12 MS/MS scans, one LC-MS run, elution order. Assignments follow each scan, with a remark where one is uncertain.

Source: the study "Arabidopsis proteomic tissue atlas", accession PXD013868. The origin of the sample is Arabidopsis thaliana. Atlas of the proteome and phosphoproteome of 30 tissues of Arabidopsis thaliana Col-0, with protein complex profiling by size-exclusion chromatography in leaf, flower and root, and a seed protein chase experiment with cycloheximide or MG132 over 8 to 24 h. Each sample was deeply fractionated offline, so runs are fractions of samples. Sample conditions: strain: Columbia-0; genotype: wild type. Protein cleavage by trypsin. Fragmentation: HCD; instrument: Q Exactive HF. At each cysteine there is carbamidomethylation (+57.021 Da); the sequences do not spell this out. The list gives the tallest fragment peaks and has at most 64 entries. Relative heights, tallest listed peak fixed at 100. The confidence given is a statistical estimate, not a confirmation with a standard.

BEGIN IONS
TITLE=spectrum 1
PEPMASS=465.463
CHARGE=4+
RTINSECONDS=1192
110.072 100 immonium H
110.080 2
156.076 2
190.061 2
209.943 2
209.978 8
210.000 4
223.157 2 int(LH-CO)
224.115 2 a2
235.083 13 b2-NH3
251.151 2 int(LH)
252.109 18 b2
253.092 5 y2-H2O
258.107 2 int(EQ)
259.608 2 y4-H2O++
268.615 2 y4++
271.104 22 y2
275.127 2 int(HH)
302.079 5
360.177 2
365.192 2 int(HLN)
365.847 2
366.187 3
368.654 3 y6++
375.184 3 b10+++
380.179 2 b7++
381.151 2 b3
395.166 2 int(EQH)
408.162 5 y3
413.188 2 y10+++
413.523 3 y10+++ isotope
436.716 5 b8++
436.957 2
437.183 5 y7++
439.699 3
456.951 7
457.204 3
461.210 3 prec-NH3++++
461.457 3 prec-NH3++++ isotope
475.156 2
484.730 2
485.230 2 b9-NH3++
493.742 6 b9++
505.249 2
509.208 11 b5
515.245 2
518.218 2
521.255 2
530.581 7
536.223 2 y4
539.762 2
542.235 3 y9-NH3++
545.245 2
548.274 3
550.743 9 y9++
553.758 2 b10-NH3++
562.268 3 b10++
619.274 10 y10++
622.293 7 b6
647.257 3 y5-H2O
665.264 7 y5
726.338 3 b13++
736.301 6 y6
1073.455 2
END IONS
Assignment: NHEGALHLNHAEQHHD (prob. 0.99)
Modifications: none

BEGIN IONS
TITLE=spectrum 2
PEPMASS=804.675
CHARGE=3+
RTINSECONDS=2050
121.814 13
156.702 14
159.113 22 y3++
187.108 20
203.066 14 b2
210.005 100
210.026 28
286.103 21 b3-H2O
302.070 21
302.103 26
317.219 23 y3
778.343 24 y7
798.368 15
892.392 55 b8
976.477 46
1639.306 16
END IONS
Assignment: DSTETTEKNENGDVNGCEDGLK (prob. 0.60)

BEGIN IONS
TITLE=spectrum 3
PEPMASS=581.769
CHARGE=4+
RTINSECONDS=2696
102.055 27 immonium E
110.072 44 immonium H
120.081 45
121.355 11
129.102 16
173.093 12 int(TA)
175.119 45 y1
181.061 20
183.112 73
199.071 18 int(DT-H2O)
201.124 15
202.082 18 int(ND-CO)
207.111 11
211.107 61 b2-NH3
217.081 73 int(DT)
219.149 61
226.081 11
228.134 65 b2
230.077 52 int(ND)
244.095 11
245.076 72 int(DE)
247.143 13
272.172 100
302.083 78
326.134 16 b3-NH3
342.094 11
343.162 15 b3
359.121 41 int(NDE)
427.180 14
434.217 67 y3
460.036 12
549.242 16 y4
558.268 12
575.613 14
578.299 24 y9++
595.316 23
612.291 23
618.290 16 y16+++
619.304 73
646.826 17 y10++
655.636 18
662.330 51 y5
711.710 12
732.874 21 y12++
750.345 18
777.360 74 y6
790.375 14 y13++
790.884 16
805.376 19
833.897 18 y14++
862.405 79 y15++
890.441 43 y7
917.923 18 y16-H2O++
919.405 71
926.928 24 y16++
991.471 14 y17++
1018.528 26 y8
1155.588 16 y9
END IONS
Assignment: LNDEEGSDTAHHKIDIDQMR (prob. 0.99)
Modifications: none

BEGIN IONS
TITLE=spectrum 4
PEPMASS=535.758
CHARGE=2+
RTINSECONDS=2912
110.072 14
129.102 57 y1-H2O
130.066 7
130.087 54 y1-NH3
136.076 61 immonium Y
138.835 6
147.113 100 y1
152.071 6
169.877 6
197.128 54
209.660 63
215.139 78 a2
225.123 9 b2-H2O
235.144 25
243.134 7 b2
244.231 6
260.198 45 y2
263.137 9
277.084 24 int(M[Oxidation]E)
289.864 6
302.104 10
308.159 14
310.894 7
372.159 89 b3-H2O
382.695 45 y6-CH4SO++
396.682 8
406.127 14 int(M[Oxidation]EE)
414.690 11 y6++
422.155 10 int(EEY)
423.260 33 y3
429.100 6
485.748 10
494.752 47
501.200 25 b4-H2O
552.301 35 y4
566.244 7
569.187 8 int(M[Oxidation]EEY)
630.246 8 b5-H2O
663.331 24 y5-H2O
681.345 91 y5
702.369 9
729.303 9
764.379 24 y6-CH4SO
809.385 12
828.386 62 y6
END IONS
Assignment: ELM[Oxidation]EEYIK (prob. 0.99)
Modifications: oxidation on M3

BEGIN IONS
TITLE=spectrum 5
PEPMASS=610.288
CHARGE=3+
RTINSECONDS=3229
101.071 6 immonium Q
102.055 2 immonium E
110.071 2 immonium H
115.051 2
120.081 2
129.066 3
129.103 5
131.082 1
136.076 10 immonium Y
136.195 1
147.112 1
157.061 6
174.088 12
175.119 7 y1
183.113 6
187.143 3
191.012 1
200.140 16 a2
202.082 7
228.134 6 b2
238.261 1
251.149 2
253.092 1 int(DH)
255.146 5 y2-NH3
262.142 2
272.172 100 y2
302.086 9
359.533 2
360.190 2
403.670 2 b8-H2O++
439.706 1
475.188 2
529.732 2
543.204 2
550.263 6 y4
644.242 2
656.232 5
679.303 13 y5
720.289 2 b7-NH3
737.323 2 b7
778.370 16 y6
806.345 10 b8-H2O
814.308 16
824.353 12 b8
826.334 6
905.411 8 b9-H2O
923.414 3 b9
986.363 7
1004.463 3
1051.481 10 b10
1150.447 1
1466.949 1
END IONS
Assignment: NLGDHAESVQVEYDPR (prob. 0.99)
Modifications: none

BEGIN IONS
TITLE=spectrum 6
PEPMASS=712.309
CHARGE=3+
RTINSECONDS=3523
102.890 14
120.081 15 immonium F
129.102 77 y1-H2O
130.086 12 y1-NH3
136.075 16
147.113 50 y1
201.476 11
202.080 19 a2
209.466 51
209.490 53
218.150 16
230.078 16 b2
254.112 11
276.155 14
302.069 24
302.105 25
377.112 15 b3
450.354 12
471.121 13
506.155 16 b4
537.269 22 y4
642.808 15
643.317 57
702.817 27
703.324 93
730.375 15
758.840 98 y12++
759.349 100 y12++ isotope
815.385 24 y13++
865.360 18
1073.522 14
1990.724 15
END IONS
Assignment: NDM[Oxidation]ELPSSWQQEHDFQK (prob. 0.90)
Modifications: oxidation on M3

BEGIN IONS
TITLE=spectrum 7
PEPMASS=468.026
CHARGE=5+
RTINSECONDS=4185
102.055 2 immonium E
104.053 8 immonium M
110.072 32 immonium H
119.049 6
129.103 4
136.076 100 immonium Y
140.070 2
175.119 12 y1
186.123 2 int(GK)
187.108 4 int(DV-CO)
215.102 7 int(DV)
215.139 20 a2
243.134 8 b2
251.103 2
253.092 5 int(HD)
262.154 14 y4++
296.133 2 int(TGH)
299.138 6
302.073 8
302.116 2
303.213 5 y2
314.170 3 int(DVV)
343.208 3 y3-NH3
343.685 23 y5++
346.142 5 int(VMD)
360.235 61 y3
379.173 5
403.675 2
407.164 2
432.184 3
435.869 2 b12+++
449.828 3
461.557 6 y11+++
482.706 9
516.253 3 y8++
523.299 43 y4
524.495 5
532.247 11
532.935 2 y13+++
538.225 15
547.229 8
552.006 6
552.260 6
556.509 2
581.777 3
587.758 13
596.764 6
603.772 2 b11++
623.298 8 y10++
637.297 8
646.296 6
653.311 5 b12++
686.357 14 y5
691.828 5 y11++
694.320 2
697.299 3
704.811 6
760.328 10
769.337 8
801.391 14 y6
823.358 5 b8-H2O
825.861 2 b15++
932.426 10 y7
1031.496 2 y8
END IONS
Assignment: IETGHSDTIHDVVMDYYGKR (prob. 0.99)
Modifications: none
Protein's organism: Arabidopsis thaliana

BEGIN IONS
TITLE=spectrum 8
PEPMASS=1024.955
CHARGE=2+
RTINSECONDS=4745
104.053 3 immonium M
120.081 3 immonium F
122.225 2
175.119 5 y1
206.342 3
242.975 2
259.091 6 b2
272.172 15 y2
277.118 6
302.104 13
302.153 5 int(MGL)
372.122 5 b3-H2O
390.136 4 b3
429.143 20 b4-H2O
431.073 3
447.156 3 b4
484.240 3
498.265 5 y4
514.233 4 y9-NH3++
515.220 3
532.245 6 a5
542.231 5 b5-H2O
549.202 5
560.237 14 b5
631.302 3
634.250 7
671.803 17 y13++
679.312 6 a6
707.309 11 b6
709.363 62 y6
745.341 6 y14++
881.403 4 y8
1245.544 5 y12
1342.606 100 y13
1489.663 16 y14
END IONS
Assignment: EEMGLFPGSGYGDPNPEPR (prob. 0.99)
Modifications: none

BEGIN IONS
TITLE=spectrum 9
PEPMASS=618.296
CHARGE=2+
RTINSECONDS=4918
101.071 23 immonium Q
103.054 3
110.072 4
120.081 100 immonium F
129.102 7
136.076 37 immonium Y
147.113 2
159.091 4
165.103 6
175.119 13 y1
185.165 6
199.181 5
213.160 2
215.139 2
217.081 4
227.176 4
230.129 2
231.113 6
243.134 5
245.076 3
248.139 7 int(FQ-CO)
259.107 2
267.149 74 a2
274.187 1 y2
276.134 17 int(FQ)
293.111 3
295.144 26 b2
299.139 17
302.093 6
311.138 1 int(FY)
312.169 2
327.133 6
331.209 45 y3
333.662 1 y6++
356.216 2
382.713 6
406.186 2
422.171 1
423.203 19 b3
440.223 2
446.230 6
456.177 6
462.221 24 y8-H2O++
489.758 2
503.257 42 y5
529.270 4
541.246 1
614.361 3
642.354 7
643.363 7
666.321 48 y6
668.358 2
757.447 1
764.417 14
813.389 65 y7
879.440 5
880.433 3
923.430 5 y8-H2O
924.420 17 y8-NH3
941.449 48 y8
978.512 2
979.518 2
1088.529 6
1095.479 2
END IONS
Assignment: FFQFYGDGVR (prob. 0.99)
Modifications: none

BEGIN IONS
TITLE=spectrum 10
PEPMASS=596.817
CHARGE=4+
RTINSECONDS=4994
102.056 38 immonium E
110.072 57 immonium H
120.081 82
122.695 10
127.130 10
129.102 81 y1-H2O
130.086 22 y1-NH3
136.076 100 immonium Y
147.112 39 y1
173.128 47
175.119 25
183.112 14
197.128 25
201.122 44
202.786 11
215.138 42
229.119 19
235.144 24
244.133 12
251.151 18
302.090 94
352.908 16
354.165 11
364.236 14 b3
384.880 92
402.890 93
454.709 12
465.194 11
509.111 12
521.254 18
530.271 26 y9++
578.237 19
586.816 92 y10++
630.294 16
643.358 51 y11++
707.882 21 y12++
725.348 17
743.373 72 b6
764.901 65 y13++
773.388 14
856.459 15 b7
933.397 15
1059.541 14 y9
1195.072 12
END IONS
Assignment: ILHSYEINELLNERDEGLVK (prob. 0.90)
Modifications: none

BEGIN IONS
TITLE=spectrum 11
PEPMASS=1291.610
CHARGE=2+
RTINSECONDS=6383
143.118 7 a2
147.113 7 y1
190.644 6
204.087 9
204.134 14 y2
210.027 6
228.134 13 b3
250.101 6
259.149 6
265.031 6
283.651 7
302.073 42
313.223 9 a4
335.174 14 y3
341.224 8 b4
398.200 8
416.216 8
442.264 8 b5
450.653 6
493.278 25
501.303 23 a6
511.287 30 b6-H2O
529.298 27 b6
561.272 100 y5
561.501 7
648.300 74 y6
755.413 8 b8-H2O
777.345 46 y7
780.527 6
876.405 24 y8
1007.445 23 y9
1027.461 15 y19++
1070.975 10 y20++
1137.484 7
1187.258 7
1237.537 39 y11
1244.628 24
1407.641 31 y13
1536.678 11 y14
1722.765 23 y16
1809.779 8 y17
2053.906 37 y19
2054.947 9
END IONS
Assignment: GLGLTSPFSGEEGLTEMVESPEMGK (prob. 0.90)
Modifications: none

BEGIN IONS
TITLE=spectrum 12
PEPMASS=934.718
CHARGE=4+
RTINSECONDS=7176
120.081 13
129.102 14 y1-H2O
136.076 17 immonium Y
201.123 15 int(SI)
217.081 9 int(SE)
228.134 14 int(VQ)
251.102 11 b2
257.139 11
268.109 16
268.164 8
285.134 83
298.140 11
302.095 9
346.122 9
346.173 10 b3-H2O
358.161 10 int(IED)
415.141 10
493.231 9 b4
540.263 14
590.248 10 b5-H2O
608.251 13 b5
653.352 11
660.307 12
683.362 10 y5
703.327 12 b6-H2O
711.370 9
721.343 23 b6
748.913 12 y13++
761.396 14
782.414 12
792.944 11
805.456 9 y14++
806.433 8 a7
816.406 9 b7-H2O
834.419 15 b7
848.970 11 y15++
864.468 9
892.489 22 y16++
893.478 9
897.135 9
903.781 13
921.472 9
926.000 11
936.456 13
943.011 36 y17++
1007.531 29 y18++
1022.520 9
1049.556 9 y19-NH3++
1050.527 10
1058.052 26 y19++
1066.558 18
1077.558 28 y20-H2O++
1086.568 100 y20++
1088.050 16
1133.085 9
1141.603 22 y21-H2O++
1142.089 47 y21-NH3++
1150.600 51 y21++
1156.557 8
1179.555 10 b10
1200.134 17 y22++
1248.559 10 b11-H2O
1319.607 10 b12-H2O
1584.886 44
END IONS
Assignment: YSIEDILSEESAVQGTETSSLTASLTQLVENHRK (prob. 0.99)
Modifications: none